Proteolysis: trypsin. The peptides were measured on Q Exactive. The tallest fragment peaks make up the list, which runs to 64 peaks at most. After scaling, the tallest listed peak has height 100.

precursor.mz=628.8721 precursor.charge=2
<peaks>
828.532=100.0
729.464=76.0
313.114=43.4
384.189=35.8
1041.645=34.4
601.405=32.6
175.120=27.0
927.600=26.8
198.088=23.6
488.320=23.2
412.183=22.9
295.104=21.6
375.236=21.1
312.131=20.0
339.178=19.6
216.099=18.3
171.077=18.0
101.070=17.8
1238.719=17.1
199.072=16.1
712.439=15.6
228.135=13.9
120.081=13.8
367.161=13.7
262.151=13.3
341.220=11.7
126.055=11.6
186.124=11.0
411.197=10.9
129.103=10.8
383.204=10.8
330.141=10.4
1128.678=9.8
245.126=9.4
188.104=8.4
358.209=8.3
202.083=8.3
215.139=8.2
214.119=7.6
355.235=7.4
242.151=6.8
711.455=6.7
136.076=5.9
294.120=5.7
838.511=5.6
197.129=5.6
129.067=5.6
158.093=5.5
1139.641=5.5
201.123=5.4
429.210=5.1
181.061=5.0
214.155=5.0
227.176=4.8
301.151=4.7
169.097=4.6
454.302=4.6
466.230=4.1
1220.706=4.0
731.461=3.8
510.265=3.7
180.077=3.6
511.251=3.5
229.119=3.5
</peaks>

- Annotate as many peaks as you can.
  a_1 = 101.070, y_1-NH3 = 158.093, y_1 = 175.120, NV-CO internal = 186.124, a_2 = 188.104, b_2-H2O = 198.088, b_2-NH3 = 199.072, LS internal = 201.123, SN internal = 202.083, NV internal = 214.119, QL-CO internal = 214.155, b_2 = 216.099, LI internal = 227.176, VQ internal = 228.135, QL internal = 242.151, y_2-NH3 = 245.126, y_2 = 262.151, SNV internal = 301.151, b_3-H2O = 312.131, b_3-NH3 = 313.114, b_3 = 330.141, VQL internal = 341.220, QLI internal = 355.235, y_3-NH3 = 358.209, y_3 = 375.236, b_4-H2O = 411.197, b_4-NH3 = 412.183, b_4 = 429.210, VQLI internal = 454.302, y_4 = 488.320, b_5-H2O = 510.265, b_5-NH3 = 511.251, y_5 = 601.405, y_6-H2O = 711.455, y_6-NH3 = 712.439, y_6 = 729.464, y_7 = 828.532, y_8 = 927.600, y_9 = 1041.645, y_10 = 1128.678

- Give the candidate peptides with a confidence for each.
  1) QSNVVQLILSR	99%